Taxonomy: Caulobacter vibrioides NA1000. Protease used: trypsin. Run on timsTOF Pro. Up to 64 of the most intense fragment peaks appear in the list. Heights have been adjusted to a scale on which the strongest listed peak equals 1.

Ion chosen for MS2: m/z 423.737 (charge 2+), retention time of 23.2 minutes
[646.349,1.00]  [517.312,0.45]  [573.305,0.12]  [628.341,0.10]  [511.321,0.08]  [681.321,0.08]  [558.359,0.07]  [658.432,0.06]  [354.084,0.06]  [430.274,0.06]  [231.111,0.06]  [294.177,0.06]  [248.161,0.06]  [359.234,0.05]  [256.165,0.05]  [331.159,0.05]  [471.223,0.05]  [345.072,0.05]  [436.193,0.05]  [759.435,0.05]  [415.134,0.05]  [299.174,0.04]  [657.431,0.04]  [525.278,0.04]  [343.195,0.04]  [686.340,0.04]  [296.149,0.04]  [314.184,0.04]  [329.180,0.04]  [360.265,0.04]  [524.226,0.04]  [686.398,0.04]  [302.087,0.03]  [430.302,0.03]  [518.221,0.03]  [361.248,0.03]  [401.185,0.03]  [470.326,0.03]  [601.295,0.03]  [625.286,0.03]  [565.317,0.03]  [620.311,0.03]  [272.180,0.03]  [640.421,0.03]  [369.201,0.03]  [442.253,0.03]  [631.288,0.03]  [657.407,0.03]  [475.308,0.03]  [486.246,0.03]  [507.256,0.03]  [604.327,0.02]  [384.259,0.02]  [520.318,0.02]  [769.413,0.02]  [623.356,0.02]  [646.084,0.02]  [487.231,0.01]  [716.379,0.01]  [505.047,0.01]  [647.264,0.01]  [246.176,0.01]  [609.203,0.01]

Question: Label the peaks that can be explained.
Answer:
359.23: y3 +ALR
430.27: y4 +A
517.31: y5 +S
646.35: y6 +E
759.44: y7 +L
628.34: y6-H2O
256.17: int(AAL)
343.20: int(SAAL)

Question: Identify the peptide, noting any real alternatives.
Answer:
  SLESAALR | confident, 99%